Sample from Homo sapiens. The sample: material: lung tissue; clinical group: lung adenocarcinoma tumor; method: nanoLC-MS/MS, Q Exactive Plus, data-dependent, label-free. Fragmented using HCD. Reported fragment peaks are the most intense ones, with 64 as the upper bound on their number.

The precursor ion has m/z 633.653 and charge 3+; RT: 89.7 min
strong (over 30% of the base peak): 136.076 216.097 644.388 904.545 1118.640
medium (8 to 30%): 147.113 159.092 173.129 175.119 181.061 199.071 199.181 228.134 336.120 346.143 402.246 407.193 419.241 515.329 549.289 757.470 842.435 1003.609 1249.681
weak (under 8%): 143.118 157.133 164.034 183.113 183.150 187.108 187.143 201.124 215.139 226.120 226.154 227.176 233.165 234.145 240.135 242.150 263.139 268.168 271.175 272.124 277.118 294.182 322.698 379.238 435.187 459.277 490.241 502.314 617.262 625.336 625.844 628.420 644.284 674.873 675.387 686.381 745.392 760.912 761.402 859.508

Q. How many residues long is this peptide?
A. 16 residues in total.

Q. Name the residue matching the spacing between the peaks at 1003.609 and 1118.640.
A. The gap is 115.031, which matches aspartate (D), residue mass 115.027.

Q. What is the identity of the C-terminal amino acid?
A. Arginine (R).

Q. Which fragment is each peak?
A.
175.119 → y1
419.241 → y3
644.388 → y5
322.698 → y5(2+)
757.470 → y6
379.238 → y6(2+)
904.545 → y7
1003.609 → y8
502.314 → y8(2+)
1118.640 → y9
1249.681 → y10
625.336 → y10(2+)
674.873 → y11(2+)
760.912 → y13(2+)
842.435 → y14(2+)
216.097 → b2
199.071 → b2-NH3
226.154 → PK internal
272.124 → GDV internal
336.120 → YGD internal
346.143 → DVM internal
435.187 → YGDV internal
136.076 → Imm-Y

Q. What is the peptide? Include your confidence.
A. SQYGDVMDVFIPKPFR (0.99)

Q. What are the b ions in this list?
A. b2.

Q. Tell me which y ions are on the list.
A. y1, y3, y5, y6, y7, y8, y9, y10, y11, y13 and y14.

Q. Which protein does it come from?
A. TAR DNA-binding protein 43 (TARDBP, Q13148), residues 212 to 227.